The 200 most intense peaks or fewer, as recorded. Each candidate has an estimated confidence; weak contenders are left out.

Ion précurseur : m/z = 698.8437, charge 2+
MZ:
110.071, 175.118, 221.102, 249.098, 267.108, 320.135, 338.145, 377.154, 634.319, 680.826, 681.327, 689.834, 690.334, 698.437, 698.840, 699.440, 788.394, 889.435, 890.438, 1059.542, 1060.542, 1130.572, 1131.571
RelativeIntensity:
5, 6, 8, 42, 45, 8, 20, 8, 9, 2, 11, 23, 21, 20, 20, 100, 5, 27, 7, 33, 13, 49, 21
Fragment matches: 110.071 = Imm-H | 175.118 = y1 | 249.098 = b2-H2O | 267.108 = b2 | 320.135 = b3-H2O | 338.145 = b3 | 377.154 = b4-H2O | 634.319 = y11++ | 689.834 = prec-H2O++ | 690.334 = prec-H2O++ isotope | 698.840 = prec++ | 788.394 = y6 | 889.435 = y7 | 890.438 = y7 isotope | 1059.542 = y9 | 1060.542 = y9 isotope | 1130.572 = y10 | 1131.571 = y10 isotope
Proposed peptide: EHAGLTNEELQR
Probability: 0.99
Modifications: none; Monoisotopic mass: 1395.6743 Da; Explained intensity: 72%; Source protein: tRNA (cytidine/uridine-2'-O-)-methyltransferase TrmJ (trmJ, Q88PL1); Organism: Pseudomonas putida; Measured neutral mass: 1395.673 Da

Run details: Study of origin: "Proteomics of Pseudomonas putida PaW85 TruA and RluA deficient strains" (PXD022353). Biological source: Pseudomonas putida KT2440. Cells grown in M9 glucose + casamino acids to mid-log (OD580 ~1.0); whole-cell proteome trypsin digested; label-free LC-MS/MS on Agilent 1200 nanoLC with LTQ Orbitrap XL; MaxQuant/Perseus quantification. The proteins were cleaved with trypsin. Measurements were performed with LTQ Orbitrap XL as the instrument.